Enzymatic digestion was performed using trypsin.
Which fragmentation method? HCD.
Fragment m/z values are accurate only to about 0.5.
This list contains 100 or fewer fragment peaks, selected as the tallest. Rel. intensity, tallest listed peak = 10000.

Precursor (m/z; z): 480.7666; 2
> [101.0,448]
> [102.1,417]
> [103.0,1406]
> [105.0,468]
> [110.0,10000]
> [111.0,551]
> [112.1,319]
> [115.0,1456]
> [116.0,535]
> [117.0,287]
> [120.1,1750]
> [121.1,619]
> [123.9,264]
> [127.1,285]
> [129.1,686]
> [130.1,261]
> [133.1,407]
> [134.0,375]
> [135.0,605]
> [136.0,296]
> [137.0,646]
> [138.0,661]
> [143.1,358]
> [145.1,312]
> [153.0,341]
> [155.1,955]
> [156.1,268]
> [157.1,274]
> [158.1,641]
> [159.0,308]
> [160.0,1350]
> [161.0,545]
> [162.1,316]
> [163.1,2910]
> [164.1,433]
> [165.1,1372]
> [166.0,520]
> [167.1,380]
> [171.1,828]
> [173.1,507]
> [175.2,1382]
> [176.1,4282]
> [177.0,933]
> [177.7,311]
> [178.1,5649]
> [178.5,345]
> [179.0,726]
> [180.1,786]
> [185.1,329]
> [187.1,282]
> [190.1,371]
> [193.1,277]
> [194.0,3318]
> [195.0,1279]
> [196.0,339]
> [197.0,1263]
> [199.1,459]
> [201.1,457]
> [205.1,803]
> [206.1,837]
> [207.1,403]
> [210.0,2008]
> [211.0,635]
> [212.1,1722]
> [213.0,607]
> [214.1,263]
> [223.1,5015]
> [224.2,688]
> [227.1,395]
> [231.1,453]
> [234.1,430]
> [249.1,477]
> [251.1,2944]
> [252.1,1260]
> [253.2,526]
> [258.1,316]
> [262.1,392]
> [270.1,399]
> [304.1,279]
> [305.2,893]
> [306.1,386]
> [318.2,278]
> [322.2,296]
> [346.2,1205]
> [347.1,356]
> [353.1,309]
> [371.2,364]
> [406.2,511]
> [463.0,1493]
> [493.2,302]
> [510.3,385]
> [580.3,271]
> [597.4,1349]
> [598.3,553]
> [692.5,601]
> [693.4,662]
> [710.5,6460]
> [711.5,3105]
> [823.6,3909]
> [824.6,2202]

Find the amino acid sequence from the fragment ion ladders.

Given a precursor m/z of 480.7666 and a charge of 2+, the neutral mass equals 959.519 Da.

The y series is read from the C-terminus and starts from water plus a proton (19.018):
y1 175.2: +156.2 = R
y2 322.2: +147.0 = F
y? 597.4: +275.2 = possibly C(+57.02) + D, or F + K/Q, or K/Q + M(+15.99) (order not shown)
y? 710.5: +113.1 = L/I
y? 823.6: +113.1 = L/I
Final y -> MH+: 136.9 = H

Result: HLL[gap 275.2]FR, incomplete where a mass is shown. L stands for leucine or isoleucine, which have the same mass.

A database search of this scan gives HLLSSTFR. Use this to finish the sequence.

Gap 275.2 -> SST (275.112)
Its calculated mass is 959.519 Da, and the precursor gives 959.519.

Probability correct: 99%
Peak annotations: 710.5 y6, 223.1 a2, 823.6 y7, 711.5 y6 isotope, 251.1 b2, 824.6 y7 isotope, 120.1 imm F, 175.2 y1, 597.4 y5, 346.2 b3-H2O, 305.2 y2-NH3, 693.4 y6-NH3, 158.1 y1-NH3, 692.5 y6-H2O, 598.3 y5 isotope, 322.2 y2